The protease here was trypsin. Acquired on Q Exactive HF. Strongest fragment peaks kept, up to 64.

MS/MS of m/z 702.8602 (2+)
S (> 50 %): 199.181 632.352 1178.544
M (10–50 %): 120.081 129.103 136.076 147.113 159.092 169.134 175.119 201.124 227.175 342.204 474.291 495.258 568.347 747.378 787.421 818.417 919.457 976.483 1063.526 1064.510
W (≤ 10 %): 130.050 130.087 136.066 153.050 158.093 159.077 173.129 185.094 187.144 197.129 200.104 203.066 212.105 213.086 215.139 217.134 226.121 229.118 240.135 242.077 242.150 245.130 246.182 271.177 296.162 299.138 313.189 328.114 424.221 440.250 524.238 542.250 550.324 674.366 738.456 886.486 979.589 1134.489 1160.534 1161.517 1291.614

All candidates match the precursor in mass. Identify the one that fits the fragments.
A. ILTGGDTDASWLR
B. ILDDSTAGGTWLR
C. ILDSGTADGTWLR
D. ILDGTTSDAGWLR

Final answer: C, ILDSGTADGTWLR. Matches among the b and y ions: 7 for A, 8 for B, 11 for C and 7 for D.

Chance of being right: 99%
Peak identities: 158.093 -> y1-NH3 | 159.077 -> internal-GT | 159.092 -> imm. W | 175.119 -> y1 | 199.181 -> a2 | 201.124 -> internal-LD-CO | 203.066 -> internal-DS | 227.175 -> b2 | 229.118 -> internal-LD | 271.177 -> y2-NH3 | 342.204 -> b3 | 632.352 -> y5 | 747.378 -> y6 | 818.417 -> y7 | 919.457 -> y8 | 976.483 -> y9 | 1063.526 -> y10 | 1160.534 -> y11-H2O | 1161.517 -> y11-NH3 | 1178.544 -> y11 | 1291.614 -> y12